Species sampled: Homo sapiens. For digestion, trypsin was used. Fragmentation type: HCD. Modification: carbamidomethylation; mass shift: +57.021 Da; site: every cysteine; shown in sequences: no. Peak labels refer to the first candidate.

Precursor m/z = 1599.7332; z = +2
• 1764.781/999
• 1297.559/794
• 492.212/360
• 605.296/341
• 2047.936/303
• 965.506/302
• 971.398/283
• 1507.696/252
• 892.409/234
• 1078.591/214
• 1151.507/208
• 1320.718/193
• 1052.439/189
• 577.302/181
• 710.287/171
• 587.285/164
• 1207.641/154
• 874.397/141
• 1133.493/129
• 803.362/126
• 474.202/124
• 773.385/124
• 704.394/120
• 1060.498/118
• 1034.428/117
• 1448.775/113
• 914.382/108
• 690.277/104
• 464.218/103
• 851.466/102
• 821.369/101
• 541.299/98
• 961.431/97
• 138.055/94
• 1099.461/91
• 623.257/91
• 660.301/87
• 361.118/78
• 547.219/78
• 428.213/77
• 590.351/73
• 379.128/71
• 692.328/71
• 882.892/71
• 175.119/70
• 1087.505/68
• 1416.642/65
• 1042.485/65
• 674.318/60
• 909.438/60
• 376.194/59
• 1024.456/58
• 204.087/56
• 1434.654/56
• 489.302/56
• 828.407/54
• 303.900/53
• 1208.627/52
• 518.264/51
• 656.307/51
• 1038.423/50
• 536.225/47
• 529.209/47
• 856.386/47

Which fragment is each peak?
1764.781 [y17]; 1297.559 [y13]; 492.212 [b5]; 605.296 [b6]; 2047.936 [y20]; 971.398 [y10]; 1507.696 [y15]; 892.409 [b9]; 1151.507 [b11]; 1052.439 [b10]; 577.302 [a6]; 710.287 [y7]; 587.285 [b6-H2O]; 874.397 [b9-H2O]; 1133.493 [b11-H2O]; 803.362 [b8-H2O]; 474.202 [b5-H2O]; 1034.428 [b10-H2O]; 914.382 [y9]; 464.218 [a5]; 821.369 [b8]; 541.299 [b6-CH4SO]; 1099.461 [y11]; 623.257 [y6]; 361.118 [b4-H2O]; 428.213 [b5-CH4SO]; 379.128 [b4]; 692.328 [b7]; 882.892 [y17^2+]; 175.119 [y1]; 1087.505 [b11-CH4SO]; 1416.642 [b14-H2O]; 674.318 [b7-H2O]; 376.194 [y4]; 1434.654 [b14]; 828.407 [b9-CH4SO]; 536.225 [y5]

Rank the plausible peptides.
* SGSM[Oxidation]LISEACVPSVPCPLPTQGGFSSCSGGR (0.90)

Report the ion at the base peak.
The m/z 1764.781 peak is y17, meaning the last 17 residues (PCPLPTQGGFSSCSGGR), charge 1+.

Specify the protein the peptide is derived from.
Keratin, type II cuticular Hb4 (KRT84, Q9NSB2), residues 553 to 583.